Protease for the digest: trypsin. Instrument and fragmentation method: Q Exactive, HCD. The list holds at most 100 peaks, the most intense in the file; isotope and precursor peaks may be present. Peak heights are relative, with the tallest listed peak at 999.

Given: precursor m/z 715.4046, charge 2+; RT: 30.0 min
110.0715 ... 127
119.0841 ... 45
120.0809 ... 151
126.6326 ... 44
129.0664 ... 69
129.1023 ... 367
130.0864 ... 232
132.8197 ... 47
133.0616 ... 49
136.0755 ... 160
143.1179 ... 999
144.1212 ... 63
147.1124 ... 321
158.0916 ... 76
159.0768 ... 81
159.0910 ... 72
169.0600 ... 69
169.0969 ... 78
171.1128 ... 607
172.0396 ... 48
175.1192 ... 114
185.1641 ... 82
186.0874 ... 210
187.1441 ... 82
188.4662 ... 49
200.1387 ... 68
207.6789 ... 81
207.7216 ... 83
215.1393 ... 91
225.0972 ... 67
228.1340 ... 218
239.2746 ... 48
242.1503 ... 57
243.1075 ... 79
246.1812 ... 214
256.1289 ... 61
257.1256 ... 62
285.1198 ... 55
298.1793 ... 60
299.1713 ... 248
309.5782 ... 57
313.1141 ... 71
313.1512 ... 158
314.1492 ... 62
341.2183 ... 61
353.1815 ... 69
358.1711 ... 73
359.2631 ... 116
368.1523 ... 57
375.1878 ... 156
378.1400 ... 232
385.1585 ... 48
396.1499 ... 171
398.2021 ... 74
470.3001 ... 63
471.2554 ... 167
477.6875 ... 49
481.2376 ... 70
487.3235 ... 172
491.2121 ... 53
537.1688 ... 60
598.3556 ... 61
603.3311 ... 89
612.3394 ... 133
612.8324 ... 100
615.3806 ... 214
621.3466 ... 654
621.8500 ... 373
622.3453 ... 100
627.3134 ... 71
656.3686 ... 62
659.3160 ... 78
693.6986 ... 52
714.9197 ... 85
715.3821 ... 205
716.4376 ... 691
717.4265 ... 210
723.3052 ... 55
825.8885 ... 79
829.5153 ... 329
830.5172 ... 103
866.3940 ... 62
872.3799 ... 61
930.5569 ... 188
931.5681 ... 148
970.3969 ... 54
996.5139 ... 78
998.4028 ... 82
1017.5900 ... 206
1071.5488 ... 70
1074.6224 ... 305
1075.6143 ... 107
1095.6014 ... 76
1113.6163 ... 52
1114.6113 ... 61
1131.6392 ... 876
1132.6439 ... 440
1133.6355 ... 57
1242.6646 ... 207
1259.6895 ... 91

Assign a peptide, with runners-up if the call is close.
- AVQGGSTLTQQLVK (confidence 0.99)

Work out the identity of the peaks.
147.11 (y1), 246.18 (y2), 359.26 (y3), 487.32 (y4), 615.38 (y5), 829.52 (y7), 930.56 (y8), 1017.59 (y9), 1074.62 (y10), 1131.64 (y11), 1259.69 (y12), 171.11 (b2), 299.17 (b3), 1071.55 (b11), 129.10 (y1-H2O), 130.09 (y1-NH3), 470.30 (y4-NH3), 598.36 (y5-NH3), 1113.62 (y11-H2O), 1114.61 (y11-NH3), 1242.66 (y12-NH3), 621.35 (y12-H2O 2+), 143.12 (a2), 158.09 (int QG-CO), 186.09 (int QG), 187.14 (int TL-CO), 200.14 (int VQ-CO), 215.14 (int TL), 228.13 (int VQ), 242.15 (int QL), 243.11 (int QGG), 257.13 (int QQ), 341.22 (int QLV), 358.17 (int TQQ), 471.26 (int LTQQ), 144.12 (a2 13C), 621.85 (y12-H2O 2+ 13C), 830.52 (y7 13C), 931.57 (y8 13C), 1132.64 (y11 13C)